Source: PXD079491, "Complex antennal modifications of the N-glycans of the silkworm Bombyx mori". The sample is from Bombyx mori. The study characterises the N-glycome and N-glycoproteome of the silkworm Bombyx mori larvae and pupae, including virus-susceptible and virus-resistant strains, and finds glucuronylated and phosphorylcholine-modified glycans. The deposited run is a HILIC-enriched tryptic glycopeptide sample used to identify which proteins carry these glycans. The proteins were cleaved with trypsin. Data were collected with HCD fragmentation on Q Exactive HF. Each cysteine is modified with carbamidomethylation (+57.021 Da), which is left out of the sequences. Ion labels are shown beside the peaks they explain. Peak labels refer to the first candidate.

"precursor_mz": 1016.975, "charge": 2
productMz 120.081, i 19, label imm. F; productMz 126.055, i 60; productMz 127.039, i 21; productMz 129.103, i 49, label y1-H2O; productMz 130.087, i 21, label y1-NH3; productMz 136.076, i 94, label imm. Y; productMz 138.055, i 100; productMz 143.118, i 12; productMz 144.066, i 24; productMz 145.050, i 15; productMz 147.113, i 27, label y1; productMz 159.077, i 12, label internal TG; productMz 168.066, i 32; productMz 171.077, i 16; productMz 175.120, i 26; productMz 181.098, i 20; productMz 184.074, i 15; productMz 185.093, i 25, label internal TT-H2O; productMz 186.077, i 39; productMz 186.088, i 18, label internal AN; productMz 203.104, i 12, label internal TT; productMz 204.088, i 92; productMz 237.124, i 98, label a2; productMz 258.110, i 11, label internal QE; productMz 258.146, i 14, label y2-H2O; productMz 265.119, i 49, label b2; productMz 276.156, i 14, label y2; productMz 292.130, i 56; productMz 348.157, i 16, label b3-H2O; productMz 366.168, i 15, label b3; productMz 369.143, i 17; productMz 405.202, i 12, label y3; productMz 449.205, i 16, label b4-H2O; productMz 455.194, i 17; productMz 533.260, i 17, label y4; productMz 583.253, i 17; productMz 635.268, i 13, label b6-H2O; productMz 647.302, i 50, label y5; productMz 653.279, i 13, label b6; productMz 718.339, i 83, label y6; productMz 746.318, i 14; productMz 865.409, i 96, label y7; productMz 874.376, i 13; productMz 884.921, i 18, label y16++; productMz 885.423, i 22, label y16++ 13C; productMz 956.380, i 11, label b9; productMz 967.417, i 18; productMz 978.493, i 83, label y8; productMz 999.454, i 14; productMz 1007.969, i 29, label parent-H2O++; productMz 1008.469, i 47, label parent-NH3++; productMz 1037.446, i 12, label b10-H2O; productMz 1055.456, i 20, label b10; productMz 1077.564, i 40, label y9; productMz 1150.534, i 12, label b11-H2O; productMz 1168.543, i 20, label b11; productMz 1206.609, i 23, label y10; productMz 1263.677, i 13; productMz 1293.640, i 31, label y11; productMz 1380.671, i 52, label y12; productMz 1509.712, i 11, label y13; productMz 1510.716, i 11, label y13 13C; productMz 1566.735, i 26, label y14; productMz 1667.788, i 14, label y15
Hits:
1) TYTTGESSEVLFANQEEK | 0.99
Modified residues: none; Formula: C87H133N21O35; Monoisotopic mass: 2031.9273 Da; Share of listed intensity explained: 66%; Bonds covered: 16 of 17; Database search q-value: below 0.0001; Species: Bombyx mori; Residues whose order the peaks leave open: T1-Y2